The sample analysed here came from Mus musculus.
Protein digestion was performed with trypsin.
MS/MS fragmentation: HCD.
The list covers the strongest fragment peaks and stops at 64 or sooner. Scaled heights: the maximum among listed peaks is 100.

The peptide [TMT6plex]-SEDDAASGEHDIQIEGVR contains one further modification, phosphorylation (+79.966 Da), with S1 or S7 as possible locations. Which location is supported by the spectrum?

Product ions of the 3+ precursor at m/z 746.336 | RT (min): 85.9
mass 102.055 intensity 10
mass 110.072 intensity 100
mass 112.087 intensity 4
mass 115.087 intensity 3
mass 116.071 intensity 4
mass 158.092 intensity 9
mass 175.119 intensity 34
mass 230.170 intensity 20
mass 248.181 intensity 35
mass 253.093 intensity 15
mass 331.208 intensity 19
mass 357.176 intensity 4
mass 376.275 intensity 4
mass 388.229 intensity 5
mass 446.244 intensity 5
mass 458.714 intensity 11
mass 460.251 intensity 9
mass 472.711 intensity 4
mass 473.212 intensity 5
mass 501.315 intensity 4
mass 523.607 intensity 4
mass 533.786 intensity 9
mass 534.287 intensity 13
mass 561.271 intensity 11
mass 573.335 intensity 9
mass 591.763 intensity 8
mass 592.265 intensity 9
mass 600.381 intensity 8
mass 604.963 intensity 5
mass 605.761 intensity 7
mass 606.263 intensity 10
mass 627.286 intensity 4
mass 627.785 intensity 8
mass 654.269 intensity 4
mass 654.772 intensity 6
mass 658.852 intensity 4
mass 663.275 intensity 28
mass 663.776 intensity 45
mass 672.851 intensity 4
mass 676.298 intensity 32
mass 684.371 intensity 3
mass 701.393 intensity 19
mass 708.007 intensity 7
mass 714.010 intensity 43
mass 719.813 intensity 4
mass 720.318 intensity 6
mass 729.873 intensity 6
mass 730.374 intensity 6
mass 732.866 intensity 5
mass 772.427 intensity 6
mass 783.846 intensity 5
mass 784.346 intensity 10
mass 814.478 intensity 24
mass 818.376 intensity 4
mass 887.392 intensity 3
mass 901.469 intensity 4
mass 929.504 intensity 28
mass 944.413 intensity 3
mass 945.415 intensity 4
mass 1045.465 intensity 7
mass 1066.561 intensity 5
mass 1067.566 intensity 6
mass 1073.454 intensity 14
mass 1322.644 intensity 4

Agreement with b2+ at 446.244, b3+ at 561.271 and b4+ at 676.298 is found for S7 but not for S1. Site: S7. Peptide: [TMT6plex]-SEDDAAS[Phospho]GEHDIQIEGVR.

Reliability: firm
What each peak is: E immonium 102.06, H immonium 110.07, R-NH3 immonium 112.09, y1-NH3+ 158.09, y1+ 175.12, whole tag 230.17, HD internal 253.09, y3+ 331.21, DIQ internal 357.18, b2+ 446.24, y4+ 460.25, y9++ 533.79, b3+ 561.27, y5+ 573.34, b10-H3PO4++ 605.76, b11-H3PO4++ 663.28, b11-H3PO4++ M+1 663.78, b4+ 676.30, y6-NH3+ 684.37, y6+ 701.39, b12-H3PO4++ 719.81, b12-H3PO4++ M+1 720.32, b13-H3PO4++ 783.85, y7+ 814.48, b6+ 818.38, b7-H3PO4+ 887.39, y8+ 929.50, b8-H3PO4+ 944.41, y9+ 1066.56, y9+ M+1 1067.57, b9-H3PO4+ 1073.45